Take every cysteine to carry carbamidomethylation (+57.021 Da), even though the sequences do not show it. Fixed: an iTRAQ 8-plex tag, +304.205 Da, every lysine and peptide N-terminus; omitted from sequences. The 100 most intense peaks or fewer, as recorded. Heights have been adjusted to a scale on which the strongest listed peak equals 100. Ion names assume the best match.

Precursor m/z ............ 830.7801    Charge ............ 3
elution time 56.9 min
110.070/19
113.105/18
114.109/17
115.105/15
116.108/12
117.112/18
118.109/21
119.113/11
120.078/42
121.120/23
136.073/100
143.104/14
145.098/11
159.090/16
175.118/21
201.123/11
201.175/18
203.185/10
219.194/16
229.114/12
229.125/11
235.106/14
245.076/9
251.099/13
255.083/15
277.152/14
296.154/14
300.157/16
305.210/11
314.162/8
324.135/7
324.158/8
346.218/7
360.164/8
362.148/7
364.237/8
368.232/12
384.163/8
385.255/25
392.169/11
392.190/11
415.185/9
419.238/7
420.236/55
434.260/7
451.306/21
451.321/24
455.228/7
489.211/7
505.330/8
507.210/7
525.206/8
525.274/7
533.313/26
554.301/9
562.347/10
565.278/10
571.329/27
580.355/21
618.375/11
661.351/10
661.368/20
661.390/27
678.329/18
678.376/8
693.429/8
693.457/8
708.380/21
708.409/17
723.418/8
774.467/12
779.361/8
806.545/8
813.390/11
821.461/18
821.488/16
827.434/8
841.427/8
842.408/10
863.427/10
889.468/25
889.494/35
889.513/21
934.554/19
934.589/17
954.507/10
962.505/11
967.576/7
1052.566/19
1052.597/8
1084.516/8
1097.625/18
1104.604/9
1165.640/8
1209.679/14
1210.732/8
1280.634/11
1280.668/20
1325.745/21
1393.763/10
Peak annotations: 175.118 y1 +R, 385.255 y3 +PI, 571.329 y4 +W, 708.380 y5 +H, 821.488 y6 +I, 934.554 y7 +L, 1097.625 y8 +Y, 1210.732 y9 +L, 1325.745 y10 +D, 420.236 b1 +D, 533.313 b2 +L, 661.390 b3 +Q, 774.467 b4 +L, 889.494 b5 +D, 1052.566 b6 +Y, 1165.640 b7 +I, 1280.668 b8 +D, 1393.763 b9 +L, 368.232 y3-17, 554.301 y4-17, 505.330 a2, 364.237 int LIH, 507.210 int DYID, 110.070 imm H, 136.073 imm Y, 159.090 imm W, 113.105 tag reporter, 114.109 tag reporter, 115.105 tag reporter, 116.108 tag reporter, 117.112 tag reporter, 118.109 tag reporter, 119.113 tag reporter, 121.120 tag reporter
Peptide call: DLQLDYIDLYLIHWPIR, strong
Modifications: only the fixed ones
Formula: C112[13C]7H180N27[15N]O30
Monoisotopic mass: 2489.3625 Da
Precursor mass error: -17.7 ppm
Cleavages seen: 15 of 16
Precursor neutral mass: 2489.318 Da
Residues whose order the peaks leave open: P15-I16

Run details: The sample derives from Arachis hypogaea. Recorded for this sample: run type: fraction series; material: shell; extract: high-pH reversed-phase peptide fraction; itraq channels: mixed treatment conditions. Digested with trypsin. Instrument used: TripleTOF 5600.